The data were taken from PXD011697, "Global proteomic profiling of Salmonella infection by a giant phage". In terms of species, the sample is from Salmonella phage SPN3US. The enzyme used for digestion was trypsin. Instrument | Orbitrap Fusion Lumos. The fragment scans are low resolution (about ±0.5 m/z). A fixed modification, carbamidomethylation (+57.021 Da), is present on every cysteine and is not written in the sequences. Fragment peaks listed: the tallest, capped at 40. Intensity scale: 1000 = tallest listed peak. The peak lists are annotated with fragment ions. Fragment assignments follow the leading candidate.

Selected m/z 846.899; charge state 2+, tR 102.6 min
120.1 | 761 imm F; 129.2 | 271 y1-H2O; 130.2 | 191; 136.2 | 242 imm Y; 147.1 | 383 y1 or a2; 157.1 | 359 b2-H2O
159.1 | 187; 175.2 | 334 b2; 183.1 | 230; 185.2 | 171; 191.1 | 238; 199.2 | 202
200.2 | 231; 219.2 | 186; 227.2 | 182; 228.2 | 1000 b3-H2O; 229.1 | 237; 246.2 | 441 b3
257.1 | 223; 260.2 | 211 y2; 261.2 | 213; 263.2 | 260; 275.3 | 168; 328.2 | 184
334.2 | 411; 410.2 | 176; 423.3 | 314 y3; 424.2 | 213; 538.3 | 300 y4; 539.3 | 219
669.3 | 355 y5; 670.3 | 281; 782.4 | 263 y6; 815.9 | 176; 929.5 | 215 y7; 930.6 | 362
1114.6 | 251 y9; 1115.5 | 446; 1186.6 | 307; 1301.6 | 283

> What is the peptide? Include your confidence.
{"SSAFDAGQFIMDYLK": 0.99}

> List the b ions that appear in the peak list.
b2 and b3.

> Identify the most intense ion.
At m/z 228.2: b3-H2O, corresponding to the first 3 residues (SSA), charge 1+ after loss of water.